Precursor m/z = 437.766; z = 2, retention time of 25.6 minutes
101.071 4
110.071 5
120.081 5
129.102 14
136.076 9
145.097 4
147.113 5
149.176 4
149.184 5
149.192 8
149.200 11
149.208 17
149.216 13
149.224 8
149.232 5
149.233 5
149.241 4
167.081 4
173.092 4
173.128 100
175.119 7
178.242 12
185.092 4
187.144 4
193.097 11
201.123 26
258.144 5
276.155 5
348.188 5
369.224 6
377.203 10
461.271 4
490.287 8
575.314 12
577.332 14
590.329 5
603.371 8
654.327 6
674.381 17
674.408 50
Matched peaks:
m/z 129.102: y1-H2O
m/z 147.113: y1
m/z 173.128: a2
m/z 201.123: b2
m/z 258.144: y2-H2O
m/z 276.155: y2
m/z 377.203: y3
m/z 490.287: y4
m/z 603.371: y5
m/z 674.408: y6
Proposed peptides:
#1 TVALLTEK | 0.99
Chemical formula: C39H71N9O13; Monoisotopic mass: 873.5171 Da; Share of listed intensity explained: 51%; Cleavages seen: 6 of 7; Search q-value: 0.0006; From protein: Mitochondrial inner membrane m-AAA protease component AFG3L2 (AFG3L2, Q9Y4W6); Location: 712-719; Organism: Homo sapiens; Neutral mass: 873.517 Da; Stretches of unproven order: T1-V2

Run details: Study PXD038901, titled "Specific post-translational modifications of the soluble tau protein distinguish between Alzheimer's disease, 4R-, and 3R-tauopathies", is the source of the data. Sample from Homo sapiens. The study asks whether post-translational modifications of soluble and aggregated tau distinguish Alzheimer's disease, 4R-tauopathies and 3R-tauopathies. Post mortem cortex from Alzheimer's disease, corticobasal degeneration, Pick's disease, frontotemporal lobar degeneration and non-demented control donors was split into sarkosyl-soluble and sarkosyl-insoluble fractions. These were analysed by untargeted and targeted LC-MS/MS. Conditions of this sample: material: post mortem brain cortex. Protease for the digest: trypsin. Peptides were fragmented with HCD and the spectra were recorded on Orbitrap Fusion Lumos.